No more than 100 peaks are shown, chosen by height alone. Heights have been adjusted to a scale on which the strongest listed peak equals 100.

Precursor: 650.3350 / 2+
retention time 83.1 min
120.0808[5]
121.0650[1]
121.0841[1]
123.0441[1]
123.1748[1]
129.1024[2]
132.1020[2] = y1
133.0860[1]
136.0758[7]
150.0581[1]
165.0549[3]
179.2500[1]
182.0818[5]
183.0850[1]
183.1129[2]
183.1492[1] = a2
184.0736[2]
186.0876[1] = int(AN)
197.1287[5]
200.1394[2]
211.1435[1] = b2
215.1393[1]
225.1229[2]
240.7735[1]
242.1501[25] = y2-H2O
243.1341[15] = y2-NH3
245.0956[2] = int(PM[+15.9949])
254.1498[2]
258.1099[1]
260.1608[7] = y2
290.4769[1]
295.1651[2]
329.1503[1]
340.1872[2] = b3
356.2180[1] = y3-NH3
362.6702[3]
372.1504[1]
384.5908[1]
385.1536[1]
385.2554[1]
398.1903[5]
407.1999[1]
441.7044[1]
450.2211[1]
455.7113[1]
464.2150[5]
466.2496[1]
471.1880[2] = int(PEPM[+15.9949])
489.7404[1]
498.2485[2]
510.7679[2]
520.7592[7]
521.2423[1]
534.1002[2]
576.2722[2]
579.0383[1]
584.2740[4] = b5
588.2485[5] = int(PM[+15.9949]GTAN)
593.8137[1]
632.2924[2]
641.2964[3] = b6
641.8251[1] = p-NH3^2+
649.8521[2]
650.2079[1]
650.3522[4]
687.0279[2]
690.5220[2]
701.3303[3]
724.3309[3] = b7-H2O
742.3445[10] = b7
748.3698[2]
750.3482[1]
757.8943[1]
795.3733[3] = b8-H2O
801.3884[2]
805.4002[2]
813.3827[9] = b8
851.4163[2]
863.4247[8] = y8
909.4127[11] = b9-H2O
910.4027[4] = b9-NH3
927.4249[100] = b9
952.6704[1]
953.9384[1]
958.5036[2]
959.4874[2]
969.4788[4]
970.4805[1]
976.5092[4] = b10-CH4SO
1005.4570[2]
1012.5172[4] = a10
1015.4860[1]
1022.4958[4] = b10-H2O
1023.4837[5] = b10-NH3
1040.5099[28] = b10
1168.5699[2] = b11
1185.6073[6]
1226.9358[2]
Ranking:
#1 LPEPM[+15.9949]GTANIQL - near certain, 98%
Modified residues: oxidation on M5 | Calculated monoisotopic mass: 1298.6540 Da | Share of listed intensity explained: 66% | Measured neutral mass: 1298.655 Da | Residues whose order the peaks leave open: L1-P2

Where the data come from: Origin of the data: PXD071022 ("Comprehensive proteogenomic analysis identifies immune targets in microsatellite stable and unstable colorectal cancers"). The biological material was derived from Homo sapiens. Sample details: material: primary tumor tissue (rectum); clinical group: rectum adenocarcinoma; extract: HLA class I peptides (W6/32 immunoprecipitation). Enzyme: none (no digestion step). For these measurements the instrument was Orbitrap Ascend.